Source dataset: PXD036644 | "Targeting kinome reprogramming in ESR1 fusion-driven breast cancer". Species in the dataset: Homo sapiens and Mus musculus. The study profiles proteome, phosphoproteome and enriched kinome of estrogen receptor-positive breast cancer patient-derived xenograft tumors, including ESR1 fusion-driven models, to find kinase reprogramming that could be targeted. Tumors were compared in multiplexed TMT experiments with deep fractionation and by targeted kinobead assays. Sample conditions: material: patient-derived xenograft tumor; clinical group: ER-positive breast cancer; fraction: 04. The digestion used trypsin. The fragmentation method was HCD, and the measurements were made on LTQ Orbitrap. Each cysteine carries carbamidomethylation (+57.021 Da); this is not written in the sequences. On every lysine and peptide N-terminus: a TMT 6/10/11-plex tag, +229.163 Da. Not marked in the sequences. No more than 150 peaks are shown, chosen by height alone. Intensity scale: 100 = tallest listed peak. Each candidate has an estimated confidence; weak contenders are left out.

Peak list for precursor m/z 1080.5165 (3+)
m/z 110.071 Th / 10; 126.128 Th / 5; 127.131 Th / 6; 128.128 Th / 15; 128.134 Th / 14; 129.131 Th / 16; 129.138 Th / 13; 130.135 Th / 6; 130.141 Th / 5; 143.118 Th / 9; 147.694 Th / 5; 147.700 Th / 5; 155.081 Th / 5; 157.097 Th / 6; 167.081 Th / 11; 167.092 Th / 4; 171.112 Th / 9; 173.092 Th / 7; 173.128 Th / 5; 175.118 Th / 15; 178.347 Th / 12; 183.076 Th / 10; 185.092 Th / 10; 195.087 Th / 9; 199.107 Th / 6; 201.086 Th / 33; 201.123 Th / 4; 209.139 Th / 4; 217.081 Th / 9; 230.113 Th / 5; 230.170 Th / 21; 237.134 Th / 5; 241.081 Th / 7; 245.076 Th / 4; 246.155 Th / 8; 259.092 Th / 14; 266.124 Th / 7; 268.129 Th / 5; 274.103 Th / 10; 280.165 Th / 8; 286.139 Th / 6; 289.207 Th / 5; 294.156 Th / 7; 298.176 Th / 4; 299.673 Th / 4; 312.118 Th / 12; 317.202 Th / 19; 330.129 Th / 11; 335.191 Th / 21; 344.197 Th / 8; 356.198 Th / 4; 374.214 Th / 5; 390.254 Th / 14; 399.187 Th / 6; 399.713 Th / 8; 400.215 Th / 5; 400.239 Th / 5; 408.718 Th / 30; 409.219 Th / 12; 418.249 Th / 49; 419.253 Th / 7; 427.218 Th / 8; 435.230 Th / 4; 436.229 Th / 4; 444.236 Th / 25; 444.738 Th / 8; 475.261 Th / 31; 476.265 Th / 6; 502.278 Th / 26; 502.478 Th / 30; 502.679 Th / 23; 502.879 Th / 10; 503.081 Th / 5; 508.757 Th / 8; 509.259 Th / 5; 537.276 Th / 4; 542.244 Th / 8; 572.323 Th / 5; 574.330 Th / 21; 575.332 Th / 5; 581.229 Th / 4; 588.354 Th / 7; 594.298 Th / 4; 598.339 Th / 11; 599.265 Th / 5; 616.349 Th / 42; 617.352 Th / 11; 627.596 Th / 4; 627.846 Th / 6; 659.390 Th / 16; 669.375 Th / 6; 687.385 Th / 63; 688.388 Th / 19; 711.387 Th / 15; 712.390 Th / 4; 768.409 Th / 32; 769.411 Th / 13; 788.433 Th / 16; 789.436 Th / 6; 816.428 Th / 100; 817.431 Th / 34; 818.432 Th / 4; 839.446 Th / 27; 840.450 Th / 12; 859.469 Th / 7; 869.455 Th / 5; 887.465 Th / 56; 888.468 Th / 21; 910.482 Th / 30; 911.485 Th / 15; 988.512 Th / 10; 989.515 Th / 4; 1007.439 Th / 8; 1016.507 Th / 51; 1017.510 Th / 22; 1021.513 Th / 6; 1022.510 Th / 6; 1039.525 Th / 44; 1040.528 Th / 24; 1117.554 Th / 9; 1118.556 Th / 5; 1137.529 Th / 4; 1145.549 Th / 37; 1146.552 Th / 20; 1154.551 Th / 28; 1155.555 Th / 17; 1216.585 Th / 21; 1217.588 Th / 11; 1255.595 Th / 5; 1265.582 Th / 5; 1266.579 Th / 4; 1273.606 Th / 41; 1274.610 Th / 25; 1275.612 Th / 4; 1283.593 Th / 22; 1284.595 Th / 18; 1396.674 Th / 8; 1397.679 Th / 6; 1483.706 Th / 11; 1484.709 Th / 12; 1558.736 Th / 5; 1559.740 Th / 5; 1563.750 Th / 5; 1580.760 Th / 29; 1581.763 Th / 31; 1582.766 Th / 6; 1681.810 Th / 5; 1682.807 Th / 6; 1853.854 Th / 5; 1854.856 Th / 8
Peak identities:
175.118	y1 +R
246.155	y2 +A
374.214	y3 +Q
475.261	y4 +T
574.330	y5 +V
711.387	y6 +H
356.198	y6^2+
768.409	y7 +G
839.446	y8 +A
910.482	y9 +A
1039.525	y10 +E
1154.551	y11 +D
1283.593	y12 +E
1396.674	y13 +L
1483.706	y14 +S
1580.760	y15 +P
1681.810	y16 +T
1853.854	y18 +GD
317.202	b1 +S
418.249	b2 +T
616.349	b4 +PT
687.385	b5 +A
816.428	b6 +E
887.465	b7 +A
1016.507	b8 +E
1145.549	b9 +E
1216.585	b10 +A
1273.606	b11 +G
1558.736	b14 +IGD
1021.513	y10-18
1137.529	y11-17
1265.582	y12-18
400.239	b2-18
598.339	b4-18
669.375	b5-18
869.455	b7-18
1255.595	b11-18
289.207	a1
390.254	a2
588.354	a4
659.390	a5
788.433	a6
859.469	a7
988.512	a8
1117.554	a9
143.118	GI-28 internal
155.081	TA-18 internal
157.097	PS-28 internal
167.081	PS-18 internal
167.092	GH-28 internal
171.112	GI internal
173.092	TA internal
173.128	SL-28 internal
183.076	AE-18 internal
185.092	PS internal
195.087	GH internal
199.107	TP internal
201.086	AE internal
201.123	SL internal
209.139	HV-28 internal
217.081	DT internal
230.113	TQ internal
237.134	HV internal
241.081	EE-18 internal
245.076	ED internal
259.092	EE internal
266.124	AGH internal
274.103	GDT internal
280.165	PSL-18 internal
286.139	IGD internal
294.156	GHV internal
298.176	PSL internal
312.118	EAE-18 internal
330.129	EAE internal
399.187	PTAE internal
400.215	VTQA internal
427.218	PSLE internal
542.244	PSLED internal
599.265	PTAEAE internal
110.071	H immonium
230.170	intact tag
126.128	tag reporter
127.131	tag reporter
128.128	tag reporter
128.134	tag reporter
129.131	tag reporter
129.138	tag reporter
130.135	tag reporter
130.141	tag reporter
419.253	b2 13C
476.265	y4 13C
575.332	y5 13C
617.352	b4 13C
688.388	b5 13C
712.390	y6 13C
769.411	y7 13C
789.436	a6 13C
817.431	b6 13C
818.432	b6 13C2
840.450	y8 13C
888.468	b7 13C
911.485	y9 13C
989.515	a8 13C
1017.510	b8 13C
1022.510	y10-18 13C
1040.528	y10 13C
1118.556	a9 13C
1146.552	b9 13C
1155.555	y11 13C
1217.588	b10 13C
1266.579	y12-18 13C
1274.610	b11 13C
1275.612	b11 13C2
1284.595	y12 13C
1397.679	y13 13C
1484.709	y14 13C
1559.740	b14 13C
1581.763	y15 13C
1582.766	y15 13C2
1682.807	y16 13C
1854.856	y18 13C
Top candidate: STPTAEAEEAGIGDTPSLEDEAAGHVTQAR, very high
Modifications: only the fixed ones
Calculated mass: 3238.5429 Da
Precursor error: -4.7 ppm
Bond coverage: 27 of 29
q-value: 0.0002
From protein: Isoform Tau-B of Microtubule-associated protein tau (MAPT, P10636-4)
Location: 68-97
Neutral mass: 3238.528 Da